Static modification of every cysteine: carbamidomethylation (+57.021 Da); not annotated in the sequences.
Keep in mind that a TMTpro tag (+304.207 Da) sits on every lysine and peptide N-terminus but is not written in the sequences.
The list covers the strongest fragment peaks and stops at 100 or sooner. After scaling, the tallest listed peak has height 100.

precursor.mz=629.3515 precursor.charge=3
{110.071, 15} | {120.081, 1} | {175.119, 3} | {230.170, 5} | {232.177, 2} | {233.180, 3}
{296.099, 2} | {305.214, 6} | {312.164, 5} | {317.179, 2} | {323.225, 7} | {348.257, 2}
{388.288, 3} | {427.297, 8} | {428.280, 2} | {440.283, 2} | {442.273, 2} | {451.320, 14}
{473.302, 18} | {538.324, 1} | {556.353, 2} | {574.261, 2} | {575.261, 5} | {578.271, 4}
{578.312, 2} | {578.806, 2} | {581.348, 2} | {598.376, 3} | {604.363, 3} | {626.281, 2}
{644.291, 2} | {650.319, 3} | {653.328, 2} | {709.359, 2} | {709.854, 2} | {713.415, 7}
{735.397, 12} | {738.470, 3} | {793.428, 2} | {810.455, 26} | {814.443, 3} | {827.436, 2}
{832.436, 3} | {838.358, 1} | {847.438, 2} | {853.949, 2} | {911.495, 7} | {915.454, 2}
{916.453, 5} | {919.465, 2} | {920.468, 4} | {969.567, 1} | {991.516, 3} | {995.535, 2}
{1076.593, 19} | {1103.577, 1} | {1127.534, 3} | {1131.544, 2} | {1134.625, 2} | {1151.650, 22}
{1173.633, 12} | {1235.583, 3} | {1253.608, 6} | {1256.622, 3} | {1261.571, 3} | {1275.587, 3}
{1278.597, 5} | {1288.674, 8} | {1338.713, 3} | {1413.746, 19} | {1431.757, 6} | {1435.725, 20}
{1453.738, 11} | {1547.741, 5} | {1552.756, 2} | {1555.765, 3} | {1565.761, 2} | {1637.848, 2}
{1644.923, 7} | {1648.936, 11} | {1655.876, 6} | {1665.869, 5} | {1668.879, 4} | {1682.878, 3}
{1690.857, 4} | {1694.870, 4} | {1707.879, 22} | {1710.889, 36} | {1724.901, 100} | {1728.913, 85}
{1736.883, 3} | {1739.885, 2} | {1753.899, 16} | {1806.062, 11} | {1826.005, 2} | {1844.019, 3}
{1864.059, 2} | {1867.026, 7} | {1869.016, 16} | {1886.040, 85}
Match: HRPDLIDFDK with a sodium ion in place of a proton (+21.982 Da) (unlocalised)
How sure: 0.90
Precursor neutral mass: 1885.033 Da
Ions assigned: 110.071 imm(H), 120.081 imm(F), 305.214 intact tag, 442.273 b1, 451.320 y1, 578.312 b7-H2O++, 578.806 b7-NH3++, 581.348 b2-NH3, 598.376 b2, 709.359 b9-H2O++, 709.854 b9-NH3++, 713.415 y3, 793.428 b4-NH3, 810.455 b4, 1076.593 y6, 1173.633 b7, 1288.674 y8, 1435.725 b9, 1886.040 precursor

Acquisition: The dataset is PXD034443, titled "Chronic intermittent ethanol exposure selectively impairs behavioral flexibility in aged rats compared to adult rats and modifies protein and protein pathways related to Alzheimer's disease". The sample material stems from Rattus norvegicus. Sample details: material: hippocampus; time: aged (70 weeks old at start); tmt mix: ethanol gavage and water gavage rats; fraction: 1. The peptides result from digestion with trypsin. MS instrument: Q Exactive HF.